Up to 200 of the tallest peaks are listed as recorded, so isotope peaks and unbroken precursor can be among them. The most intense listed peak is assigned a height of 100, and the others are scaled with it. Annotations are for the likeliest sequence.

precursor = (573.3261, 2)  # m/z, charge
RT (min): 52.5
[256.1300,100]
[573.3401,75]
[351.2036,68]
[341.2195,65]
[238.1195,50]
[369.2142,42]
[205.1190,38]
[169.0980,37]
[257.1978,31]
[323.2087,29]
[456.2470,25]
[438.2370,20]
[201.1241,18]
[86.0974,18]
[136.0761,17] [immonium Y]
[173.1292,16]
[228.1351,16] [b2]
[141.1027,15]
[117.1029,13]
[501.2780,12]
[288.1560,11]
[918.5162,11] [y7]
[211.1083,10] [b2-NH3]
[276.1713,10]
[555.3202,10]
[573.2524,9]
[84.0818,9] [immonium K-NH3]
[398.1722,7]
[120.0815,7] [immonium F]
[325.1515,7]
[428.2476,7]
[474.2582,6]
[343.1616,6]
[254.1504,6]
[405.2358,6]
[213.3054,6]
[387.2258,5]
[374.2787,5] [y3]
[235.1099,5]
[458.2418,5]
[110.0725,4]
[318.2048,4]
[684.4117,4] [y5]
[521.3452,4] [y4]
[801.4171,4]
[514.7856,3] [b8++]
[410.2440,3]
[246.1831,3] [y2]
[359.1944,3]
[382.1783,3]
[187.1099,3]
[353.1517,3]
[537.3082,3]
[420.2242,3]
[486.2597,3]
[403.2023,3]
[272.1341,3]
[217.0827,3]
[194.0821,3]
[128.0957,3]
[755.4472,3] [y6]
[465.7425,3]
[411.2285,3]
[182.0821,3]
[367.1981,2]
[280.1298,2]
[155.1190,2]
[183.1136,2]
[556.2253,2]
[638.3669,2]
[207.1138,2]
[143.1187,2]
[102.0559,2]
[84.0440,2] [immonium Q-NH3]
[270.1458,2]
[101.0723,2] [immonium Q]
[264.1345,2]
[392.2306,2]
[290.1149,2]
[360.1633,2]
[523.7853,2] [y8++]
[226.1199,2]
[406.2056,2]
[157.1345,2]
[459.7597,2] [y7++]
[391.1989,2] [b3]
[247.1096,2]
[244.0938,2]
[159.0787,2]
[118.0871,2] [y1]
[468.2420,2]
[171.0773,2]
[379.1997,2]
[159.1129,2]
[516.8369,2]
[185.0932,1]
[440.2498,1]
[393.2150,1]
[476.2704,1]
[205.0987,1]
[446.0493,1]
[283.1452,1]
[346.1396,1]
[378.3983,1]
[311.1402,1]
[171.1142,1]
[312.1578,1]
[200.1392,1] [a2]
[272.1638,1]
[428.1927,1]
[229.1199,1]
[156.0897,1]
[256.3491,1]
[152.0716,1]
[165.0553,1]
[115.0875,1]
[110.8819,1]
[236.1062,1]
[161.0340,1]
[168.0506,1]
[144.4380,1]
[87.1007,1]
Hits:
1. VQYAYFKKV, 90%
Modifications: none | Chemical formula: C57H84N12O13 | Precursor mass error: +8.3 ppm | Matched intensity: 10% | Residues the ladder does not order: none

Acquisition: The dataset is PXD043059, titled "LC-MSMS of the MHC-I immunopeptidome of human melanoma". Species: Homo sapiens. Conditions of this sample: extract: MHC class I immunoprecipitated peptides. These are peptides measured without any protease digest. These spectra were measured on orbitrap.